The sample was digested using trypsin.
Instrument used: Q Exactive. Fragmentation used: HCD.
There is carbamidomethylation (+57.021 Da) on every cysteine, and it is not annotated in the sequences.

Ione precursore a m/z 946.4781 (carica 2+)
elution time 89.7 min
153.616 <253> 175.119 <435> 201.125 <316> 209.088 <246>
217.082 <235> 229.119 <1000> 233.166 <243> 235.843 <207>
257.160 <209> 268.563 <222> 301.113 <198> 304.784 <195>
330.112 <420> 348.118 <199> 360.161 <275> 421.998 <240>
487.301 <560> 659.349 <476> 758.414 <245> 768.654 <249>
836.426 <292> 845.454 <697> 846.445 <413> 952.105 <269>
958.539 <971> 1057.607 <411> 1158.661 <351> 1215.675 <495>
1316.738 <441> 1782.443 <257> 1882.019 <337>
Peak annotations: y1 +R at 175.12 | y4 +QIA at 487.30 | y6 +GD at 659.35 | y7 +V at 758.41 | y8 +S at 845.45 | y9 +L at 958.54 | y10 +V at 1057.61 | y11 +T at 1158.66 | y12 +G at 1215.68 | y13 +T at 1316.74 | b2 +VE at 229.12 | b3 +M at 360.16 | a2 at 201.13 | internal SE at 217.08 | internal GDQ at 301.11
Best match: VEMSETGTVLSVGDQIAR
Confidence: near certain, 99%
Lower-ranked matches: none
Mods: none; Formula: C78H134N22O30S; Theoretical neutral mass: 1890.9357 Da; Intensity explained: 63%